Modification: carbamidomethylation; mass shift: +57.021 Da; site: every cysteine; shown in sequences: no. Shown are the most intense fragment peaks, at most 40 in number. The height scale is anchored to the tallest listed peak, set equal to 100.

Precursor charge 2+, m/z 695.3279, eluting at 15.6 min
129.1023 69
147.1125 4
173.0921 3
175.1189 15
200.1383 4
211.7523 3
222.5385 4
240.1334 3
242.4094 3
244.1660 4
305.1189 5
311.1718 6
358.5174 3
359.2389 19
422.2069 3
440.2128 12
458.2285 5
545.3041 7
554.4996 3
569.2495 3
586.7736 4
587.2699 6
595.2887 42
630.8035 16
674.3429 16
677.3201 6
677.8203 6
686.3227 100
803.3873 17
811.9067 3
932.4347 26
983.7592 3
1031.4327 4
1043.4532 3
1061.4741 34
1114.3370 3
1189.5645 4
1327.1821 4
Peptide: EAKEEEEADLAR
Reliability: almost certain, 99%
Competing matches: n/a
Mass error: -0.5 ppm | Matched intensity: 73% | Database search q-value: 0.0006 | From protein: Uncharacterized protein (PSYICH_LOCUS8518, A0A9P0GG61) | Protein's organism: Psylliodes chrysocephalus | Neutral mass: 1388.641 Da | Residues whose order the peaks leave open: A8-D9, L10-A11
Labelled peaks: 173.0921 is a2, 175.1189 is y1, 200.1383 is internal AK, 311.1718 is b3-H2O, 359.2389 is y3, 440.2128 is b4-H2O, 458.2285 is b4, 545.3041 is y5, 569.2495 is b5-H2O, 586.7736 is y10-NH3++, 587.2699 is b5, 595.2887 is y10++, 630.8035 is y11++, 674.3429 is y6, 686.3227 is parent-H2O++, 803.3873 is y7, 932.4347 is y8, 1031.4327 is b9, 1043.4532 is y9-H2O, 1061.4741 is y9, 1189.5645 is y10

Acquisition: This one is from Psylliodes chrysocephalus. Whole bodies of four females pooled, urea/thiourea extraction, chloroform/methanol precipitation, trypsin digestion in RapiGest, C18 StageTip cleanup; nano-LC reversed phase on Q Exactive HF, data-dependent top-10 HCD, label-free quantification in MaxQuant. Sample details: material: whole body, adult females (pool of 4). The protease here was trypsin. Fragmentation by HCD.